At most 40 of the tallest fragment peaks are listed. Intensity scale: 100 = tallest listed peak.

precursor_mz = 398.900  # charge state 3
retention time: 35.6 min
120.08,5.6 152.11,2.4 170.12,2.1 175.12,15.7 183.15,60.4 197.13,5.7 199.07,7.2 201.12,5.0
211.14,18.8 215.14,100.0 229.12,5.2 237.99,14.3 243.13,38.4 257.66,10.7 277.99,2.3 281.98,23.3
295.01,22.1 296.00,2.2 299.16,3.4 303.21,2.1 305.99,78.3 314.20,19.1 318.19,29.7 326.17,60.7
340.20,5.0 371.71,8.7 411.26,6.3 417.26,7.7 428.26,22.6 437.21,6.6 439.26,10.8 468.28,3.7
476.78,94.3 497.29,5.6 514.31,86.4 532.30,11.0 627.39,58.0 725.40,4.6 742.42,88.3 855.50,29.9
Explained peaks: 175.12 [y1]; 183.15 [internal PL-CO]; 201.12 [internal LD-CO]; 211.14 [internal PL]; 215.14 [a2]; 229.12 [internal LD]; 243.13 [b2]; 257.66 [y4(2+)]; 303.21 [y2]; 314.20 [y5(2+)]; 318.19 [y8(3+)]; 326.17 [internal PLD]; 340.20 [internal PNK]; 371.71 [y6(2+)]; 417.26 [y3]; 428.26 [y7(2+)]; 439.26 [internal PLDL]; 476.78 [y8(2+)]; 497.29 [y4-NH3]; 514.31 [y4]; 532.30 [y9-H2O(2+)]; 627.39 [y5]; 725.40 [y6-NH3]; 742.42 [y6]; 855.50 [y7]
What it could be: {"LEPLDLPNKR": 0.99}
Mods: none; Chemical formula: C53H91N15O16; Monoisotopic mass: 1193.6768 Da; Bonds covered: 8 of 9; Protein match: Sentrin-specific protease 8 (SENP8, Q96LD8); Residues: 75-84; Measured neutral mass: 1193.678 Da; Order not fixed by the main ion series: L1-E2

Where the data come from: Species of origin: Homo sapiens. The fragmentation method was HCD.